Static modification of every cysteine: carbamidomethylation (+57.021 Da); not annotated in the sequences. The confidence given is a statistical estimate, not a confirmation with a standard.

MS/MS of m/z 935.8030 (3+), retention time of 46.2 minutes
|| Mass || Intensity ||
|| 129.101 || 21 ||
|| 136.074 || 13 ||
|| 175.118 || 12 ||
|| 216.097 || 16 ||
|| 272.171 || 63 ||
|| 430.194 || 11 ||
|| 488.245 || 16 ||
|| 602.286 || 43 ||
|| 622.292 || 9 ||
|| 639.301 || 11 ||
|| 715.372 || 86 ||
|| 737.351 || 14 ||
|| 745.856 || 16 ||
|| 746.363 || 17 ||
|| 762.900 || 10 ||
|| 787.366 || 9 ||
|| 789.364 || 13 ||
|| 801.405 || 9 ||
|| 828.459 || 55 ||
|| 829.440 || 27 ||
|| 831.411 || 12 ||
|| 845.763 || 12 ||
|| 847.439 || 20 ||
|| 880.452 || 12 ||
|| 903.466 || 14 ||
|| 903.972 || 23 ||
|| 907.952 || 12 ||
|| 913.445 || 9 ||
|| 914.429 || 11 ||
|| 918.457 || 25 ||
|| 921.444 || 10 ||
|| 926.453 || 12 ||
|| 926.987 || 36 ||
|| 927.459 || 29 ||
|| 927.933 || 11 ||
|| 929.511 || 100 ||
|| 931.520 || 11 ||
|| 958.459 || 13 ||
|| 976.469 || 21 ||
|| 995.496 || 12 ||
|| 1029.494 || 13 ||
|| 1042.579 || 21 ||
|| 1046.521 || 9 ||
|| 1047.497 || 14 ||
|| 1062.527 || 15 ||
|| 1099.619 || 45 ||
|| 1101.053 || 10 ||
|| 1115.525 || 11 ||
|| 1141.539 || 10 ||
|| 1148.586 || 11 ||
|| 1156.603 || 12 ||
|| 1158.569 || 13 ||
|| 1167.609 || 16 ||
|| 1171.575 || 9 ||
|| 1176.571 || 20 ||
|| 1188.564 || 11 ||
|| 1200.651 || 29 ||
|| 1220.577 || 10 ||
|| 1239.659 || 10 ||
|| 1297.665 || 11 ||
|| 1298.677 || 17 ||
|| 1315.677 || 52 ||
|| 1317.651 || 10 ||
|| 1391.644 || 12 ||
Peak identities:
y1	175.118
y2	272.171
y4	488.245
y5	602.286
y6	715.372
y7	828.459
y8	929.511
y9	1042.579
y10	1099.619
y11	1200.651
y12	1315.677
b7	847.439
b8	976.469
b9	1047.497
b11^2	639.301
b12	1391.644
b13^2	745.856
y12-18	1297.665
b8-18	958.459
b9-18	1029.494
b13-17^2	737.351
a2	216.097
int TNVD	430.194
b13^2 M+1	746.363
y12-18 M+1	1298.677
Candidate peptides:
- ENSFQKLEAETNVDTGLTIINSEPR - 99%
PTMs: none
Precursor error: +1.5 ppm
Matched intensity: 57%
Neutral mass: 2804.387 Da

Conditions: Sample conditions: run type: standard. The experiment used HCD for fragmentation. Sample: chemically synthesised peptides.